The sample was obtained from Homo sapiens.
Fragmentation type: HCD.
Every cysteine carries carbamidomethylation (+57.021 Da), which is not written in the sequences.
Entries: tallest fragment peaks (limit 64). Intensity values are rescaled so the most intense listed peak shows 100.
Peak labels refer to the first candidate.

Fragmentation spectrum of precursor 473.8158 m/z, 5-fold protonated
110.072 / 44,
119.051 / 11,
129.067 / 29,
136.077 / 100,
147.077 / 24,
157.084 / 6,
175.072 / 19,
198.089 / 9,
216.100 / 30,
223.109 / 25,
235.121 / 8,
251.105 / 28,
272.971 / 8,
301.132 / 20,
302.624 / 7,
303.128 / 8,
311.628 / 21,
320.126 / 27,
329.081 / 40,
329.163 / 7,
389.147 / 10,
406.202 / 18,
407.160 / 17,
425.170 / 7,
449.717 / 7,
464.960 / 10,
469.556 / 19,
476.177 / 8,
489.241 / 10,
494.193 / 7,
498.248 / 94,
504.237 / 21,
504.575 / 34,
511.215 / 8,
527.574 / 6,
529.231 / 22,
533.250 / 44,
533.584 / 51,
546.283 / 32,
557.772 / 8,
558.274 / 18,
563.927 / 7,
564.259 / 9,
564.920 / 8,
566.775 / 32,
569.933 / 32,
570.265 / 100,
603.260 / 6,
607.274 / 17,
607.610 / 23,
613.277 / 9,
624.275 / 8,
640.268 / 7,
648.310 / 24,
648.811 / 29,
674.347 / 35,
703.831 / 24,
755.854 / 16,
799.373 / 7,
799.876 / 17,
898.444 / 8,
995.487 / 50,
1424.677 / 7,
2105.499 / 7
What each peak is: 110.07 immonium H | 136.08 immonium Y | 147.08 int. SS-CO | 175.07 int. SS | 198.09 int. SQ-H2O | 216.10 int. SQ | 223.11 a2 | 235.12 int. HP | 251.11 b2 | 301.13 int. YH | 320.13 b3-H2O | 329.16 y5-NH3^2+ | 406.20 y6^2+ | 407.16 b4-H2O | 425.17 b4 | 449.72 y7^2+ | 489.24 y8-H2O^2+ | 494.19 b5-H2O | 498.25 y8^2+ | 504.24 y12^3+ | 504.58 y12^3+ 13C | 533.25 y13^3+ | 533.58 y13^3+ 13C | 546.28 y4 | 557.77 y9-H2O^2+ | 566.78 y9^2+ | 640.27 b6 | 648.31 y10^2+ | 648.81 y10^2+ 13C | 674.35 y5 | 703.83 y11-NH3^2+ | 755.85 y12^2+ | 799.37 y13^2+ | 898.44 y7 | 995.49 y8
Candidate: YSSSSQQSSQYHPSHQAHRY
Assignment confidence: secure, 99%
Close rivals: n/a
Chemical formula: C100H141N33O35
Calculated monoisotopic mass: 2364.0268 Da
Backbone bonds with an ion: 12 of 19
Protein: Cyclin-dependent kinase 19 (CDK19, Q9BWU1)
Residues: 483-502
Taxon: Homo sapiens